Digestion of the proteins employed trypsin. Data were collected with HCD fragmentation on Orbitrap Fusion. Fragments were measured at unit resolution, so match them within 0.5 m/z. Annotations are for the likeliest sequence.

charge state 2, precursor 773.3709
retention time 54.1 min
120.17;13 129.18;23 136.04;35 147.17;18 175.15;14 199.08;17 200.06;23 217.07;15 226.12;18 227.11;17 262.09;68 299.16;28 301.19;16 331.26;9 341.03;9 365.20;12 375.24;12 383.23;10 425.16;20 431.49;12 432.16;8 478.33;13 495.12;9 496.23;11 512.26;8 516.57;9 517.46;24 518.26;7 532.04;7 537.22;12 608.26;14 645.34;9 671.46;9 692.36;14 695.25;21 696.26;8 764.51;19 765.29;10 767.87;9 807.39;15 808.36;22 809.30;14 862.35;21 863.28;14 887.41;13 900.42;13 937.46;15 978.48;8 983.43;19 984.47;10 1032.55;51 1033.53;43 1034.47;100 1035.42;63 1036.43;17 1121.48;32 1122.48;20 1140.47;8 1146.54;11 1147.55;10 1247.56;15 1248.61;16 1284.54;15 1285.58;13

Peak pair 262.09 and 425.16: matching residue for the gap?
The gap is 163.07, which matches tyrosine (Y), residue mass 163.06.

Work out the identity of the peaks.
175.15 [y1], 537.22 [y4], 608.26 [y5], 695.25 [y6], 808.36 [y7], 937.46 [y8], 1034.47 [y9], 1121.48 [y10], 1284.54 [y11], 262.09 [b2], 425.16 [b3], 512.26 [b4], 432.16 [y3-H2O], 495.12 [b4-NH3], 764.51 [prec-H2O^2], 136.04 [immonium Y], 696.26 [y6+i], 809.30 [y7+i], 1035.42 [y9+i], 1122.48 [y10+i], 1285.58 [y11+i]

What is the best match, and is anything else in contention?
FNYSPELSASFQR
Confidence in the match: firm

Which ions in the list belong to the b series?
b2, b3 and b4.

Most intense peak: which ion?
For m/z 1034.47, the assignment is y9: the last 9 residues (PELSASFQR), charge 1+.

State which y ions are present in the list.
y1, y4, y5, y6, y7, y8, y9, y10 and y11.

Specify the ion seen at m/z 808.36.
m/z: 808.36 | Ion: y7 | Description: the last 7 residues (LSASFQR), charge 1+